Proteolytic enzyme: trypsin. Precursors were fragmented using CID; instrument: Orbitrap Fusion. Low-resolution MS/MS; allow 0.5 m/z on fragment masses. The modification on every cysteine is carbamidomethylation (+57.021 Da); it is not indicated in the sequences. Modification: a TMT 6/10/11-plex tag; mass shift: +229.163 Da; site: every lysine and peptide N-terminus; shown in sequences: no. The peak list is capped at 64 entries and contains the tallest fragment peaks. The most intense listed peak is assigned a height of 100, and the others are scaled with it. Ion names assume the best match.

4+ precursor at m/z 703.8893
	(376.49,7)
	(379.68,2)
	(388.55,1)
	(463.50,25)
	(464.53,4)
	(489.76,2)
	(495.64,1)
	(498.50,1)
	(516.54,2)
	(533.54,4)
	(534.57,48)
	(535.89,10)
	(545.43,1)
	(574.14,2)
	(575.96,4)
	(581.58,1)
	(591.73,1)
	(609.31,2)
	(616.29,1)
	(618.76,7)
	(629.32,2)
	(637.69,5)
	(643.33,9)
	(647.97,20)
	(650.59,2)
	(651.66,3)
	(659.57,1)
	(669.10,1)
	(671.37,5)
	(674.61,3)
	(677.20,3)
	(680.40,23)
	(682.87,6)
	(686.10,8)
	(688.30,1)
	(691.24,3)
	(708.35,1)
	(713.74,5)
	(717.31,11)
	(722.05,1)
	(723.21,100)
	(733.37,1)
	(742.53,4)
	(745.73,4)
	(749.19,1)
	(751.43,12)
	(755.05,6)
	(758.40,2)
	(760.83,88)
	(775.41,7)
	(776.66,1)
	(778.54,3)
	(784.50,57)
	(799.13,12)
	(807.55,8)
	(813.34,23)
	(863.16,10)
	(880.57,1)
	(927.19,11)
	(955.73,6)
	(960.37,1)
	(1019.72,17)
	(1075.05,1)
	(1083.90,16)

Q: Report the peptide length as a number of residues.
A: Residues: 22.

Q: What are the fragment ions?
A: 376.49 (y1); 463.50 (y2); 534.57 (y3); 574.14 (b9 2+); 686.10 (b11 2+); 742.53 (b12 2+); 799.13 (b13 2+); 863.16 (b14 2+); 927.19 (b15 2+); 955.73 (b16 2+); 1019.72 (b17 2+); 680.40 (b17 3+); 1083.90 (b18 2+); 760.83 (b19 3+); 784.50 (b20 3+); 813.34 (b21 3+); 516.54 (y3-H2O); 464.53 (y2 isotope)

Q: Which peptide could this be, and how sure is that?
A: RGDTSGETLHSLIQQGQQIASK
ID confidence: very high

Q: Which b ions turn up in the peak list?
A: b9, b11, b12, b13, b14, b15, b16, b17, b18, b19, b20 and b21.

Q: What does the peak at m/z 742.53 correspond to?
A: The peak at m/z 742.53 is b12 2+: the first 12 residues (RGDTSGETLHSL), charge 2+.